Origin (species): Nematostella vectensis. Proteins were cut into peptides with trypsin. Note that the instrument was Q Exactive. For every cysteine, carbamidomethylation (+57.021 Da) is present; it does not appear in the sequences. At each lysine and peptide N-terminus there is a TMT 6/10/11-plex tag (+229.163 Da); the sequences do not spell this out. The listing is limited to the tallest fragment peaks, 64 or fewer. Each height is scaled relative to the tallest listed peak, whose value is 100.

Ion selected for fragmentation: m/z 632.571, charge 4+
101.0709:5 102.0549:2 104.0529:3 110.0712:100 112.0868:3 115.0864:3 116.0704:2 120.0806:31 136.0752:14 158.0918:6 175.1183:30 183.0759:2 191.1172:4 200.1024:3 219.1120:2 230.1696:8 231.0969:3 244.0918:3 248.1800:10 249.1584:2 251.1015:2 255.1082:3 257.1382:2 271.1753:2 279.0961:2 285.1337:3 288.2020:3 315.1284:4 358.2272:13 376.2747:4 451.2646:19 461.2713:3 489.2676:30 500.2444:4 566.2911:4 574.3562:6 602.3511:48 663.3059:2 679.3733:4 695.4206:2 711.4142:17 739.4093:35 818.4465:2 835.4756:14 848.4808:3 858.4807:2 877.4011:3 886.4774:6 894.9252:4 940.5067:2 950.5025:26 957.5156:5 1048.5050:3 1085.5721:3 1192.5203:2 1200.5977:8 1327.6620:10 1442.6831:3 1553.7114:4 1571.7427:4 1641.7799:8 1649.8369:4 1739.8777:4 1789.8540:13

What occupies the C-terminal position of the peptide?
It is arginine (R).

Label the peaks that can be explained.
110.0712 immonium H
602.3511 b3
739.4093 b4
120.0806 immonium F
489.2676 b2
175.1183 y1
950.5025 y7
451.2646 y3
711.4142 a4
136.0752 immonium Y
835.4756 y6
358.2272 b1
1327.6620 y10
1200.5977 b8
1641.7799 y13
230.1696 intact tag
574.3562 a3
158.0918 y1-NH3
886.4774 b5
957.5156 b6
101.0709 immonium Q
191.1172 FA-CO internal
894.9252 y14++
1553.7114 y12-NH3
566.2911 y4
315.1284 AQD internal
500.2444 DDRI internal
679.3733 y5
104.0529 immonium M
1048.5050 y8-NH3
244.0918 QD internal
200.1024 AQ internal
1442.6831 y11
112.0868 immonium R-NH3
285.1337 HF internal
288.2020 y2
1085.5721 b7
461.2713 a2
858.4807 a5
271.1753 y2-NH3
257.1382 HF-CO internal
219.1120 FA internal
279.0961 DY internal
818.4465 y6-NH3
251.1015 DY-CO internal

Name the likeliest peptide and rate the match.
QMLHFAQDYVDDRIDYLR, probability 0.99